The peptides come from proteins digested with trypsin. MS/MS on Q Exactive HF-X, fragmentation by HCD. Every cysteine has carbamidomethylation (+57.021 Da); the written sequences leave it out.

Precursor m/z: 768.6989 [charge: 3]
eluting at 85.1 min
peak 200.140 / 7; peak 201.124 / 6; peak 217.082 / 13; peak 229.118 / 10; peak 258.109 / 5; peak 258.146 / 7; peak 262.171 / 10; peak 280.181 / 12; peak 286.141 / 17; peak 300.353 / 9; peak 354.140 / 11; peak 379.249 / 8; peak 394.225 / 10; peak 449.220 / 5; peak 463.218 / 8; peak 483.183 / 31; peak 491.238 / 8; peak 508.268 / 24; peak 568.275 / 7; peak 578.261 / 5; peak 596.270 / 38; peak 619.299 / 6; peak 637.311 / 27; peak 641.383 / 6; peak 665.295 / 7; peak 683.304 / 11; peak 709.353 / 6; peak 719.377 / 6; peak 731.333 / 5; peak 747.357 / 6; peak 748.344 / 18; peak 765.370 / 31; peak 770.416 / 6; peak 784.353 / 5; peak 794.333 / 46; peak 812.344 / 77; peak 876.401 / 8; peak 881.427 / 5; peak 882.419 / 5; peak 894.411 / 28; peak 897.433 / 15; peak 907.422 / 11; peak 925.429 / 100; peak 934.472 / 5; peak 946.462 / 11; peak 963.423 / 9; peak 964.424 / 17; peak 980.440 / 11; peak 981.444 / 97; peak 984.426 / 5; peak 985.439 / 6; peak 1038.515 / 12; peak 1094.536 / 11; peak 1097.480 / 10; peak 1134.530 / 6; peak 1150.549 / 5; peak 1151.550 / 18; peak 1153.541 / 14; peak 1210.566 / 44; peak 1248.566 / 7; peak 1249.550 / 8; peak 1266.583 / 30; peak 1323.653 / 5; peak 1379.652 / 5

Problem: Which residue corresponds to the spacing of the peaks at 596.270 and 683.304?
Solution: Difference 87.034, in line with serine (S) (residue mass 87.032).

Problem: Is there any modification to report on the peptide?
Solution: Yes (a SILAC label on K20).

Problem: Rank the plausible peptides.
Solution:
1. SEHEISEIIDGLSEQENNEK(+4) - very strong

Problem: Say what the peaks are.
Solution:
280.181  y2
394.225  y3
508.268  y4
637.311  y5
765.370  y6
894.411  y7
981.444  y8
1094.536  y9
1151.550  y10
1266.583  y11
1379.652  y12
217.082  b2
354.140  b3
483.183  b4
596.270  b5
683.304  b6
812.344  b7
925.429  b8
463.218  b8²⁺
1038.515  b9
1153.541  b10
1210.566  b11
1323.653  b12
262.171  y2-H2O
491.238  y4-NH3
619.299  y5-H2O
747.357  y6-H2O
748.344  y6-NH3
876.401  y7-H2O
964.424  y8-NH3
1134.530  y10-NH3
1248.566  y11-H2O
1249.550  y11-NH3
578.261  b5-H2O
665.295  b6-H2O
794.333  b7-H2O
907.422  b8-H2O
568.275  a5
784.353  a7
897.433  a8
201.124  internal IS
229.118  internal ID
258.109  internal EQ
258.146  internal GLS
286.141  internal IDG

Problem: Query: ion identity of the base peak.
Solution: The peak at m/z 925.429 is the ion b8, which here means the first 8 residues (SEHEISEI), charge 1+.

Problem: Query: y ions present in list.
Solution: y2, y3, y4, y5, y6, y7, y8, y9, y10, y11 and y12.